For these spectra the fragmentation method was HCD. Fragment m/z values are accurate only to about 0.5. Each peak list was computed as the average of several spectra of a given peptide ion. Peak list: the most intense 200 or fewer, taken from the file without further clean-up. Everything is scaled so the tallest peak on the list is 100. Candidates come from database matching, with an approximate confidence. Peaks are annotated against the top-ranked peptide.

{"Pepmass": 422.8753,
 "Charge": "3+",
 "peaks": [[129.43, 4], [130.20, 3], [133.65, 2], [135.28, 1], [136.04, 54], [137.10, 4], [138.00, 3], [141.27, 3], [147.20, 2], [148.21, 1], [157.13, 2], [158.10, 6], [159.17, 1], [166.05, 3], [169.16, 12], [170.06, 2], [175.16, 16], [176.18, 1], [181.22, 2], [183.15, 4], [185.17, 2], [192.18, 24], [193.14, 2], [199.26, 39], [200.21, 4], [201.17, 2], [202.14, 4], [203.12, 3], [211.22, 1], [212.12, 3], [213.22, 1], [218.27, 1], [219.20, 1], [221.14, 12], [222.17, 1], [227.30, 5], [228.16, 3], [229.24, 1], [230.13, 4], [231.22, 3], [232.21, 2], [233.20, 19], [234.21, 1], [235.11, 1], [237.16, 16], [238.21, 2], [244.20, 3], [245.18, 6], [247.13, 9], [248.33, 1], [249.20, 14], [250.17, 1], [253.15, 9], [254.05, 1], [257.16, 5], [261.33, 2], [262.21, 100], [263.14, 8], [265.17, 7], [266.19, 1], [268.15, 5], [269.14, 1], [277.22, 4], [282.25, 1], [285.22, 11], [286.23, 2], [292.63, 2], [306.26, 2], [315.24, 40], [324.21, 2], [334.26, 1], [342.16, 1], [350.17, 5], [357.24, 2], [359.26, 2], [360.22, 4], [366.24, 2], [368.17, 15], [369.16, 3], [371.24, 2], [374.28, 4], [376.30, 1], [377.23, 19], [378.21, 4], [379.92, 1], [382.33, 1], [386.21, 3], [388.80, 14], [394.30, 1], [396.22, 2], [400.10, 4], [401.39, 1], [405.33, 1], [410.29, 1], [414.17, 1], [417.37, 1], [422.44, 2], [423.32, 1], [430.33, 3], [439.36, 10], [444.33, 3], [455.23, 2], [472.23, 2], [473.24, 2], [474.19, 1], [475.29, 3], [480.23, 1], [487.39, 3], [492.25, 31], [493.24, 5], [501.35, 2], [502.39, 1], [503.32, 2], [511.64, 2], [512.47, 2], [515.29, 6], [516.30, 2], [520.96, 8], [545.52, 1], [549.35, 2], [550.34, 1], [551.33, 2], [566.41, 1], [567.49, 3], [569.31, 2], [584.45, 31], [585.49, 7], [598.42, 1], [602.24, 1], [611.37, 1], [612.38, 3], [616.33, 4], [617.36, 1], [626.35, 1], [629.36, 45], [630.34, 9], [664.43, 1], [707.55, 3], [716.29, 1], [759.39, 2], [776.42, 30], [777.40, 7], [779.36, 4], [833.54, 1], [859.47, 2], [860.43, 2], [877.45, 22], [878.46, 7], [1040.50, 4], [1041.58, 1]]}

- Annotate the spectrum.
  262.21 [y_2]; 136.04 [imm(Y)]; 629.36 [y_5]; 315.24 [y_5²⁺]; 199.26 [a_2]; 492.25 [y_4]; 776.42 [y_6]; 877.45 [y_7]; 377.23 [y_3]; 175.16 [y_1]; 439.36 [y_7²⁺]; 630.34 [y_5 13C]; 520.96 [y_8²⁺]; 777.40 [y_6 13C]; 878.46 [y_7 13C]; 245.18 [y_2-NH3]; 158.10 [y_1-NH3]; 493.24 [y_4 13C]; 227.30 [b_2]; 378.21 [y_3 13C]; 1040.50 [y_8]; 360.22 [y_3-NH3]; 244.20 [y_2-H2O]; 1041.58 [y_8 13C]

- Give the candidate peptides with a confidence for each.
  IIYTFHDDSR
P(correct): 99%

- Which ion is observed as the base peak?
  The ion observed at m/z 262.21 is y_2. It represents the last 2 residues (SR), charge 1+.

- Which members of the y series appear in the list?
  y1, y2, y3, y4, y5, y6, y7 and y8.

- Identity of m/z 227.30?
  Ion b_2 is the peak at m/z 227.30: the first 2 residues (II), charge 1+.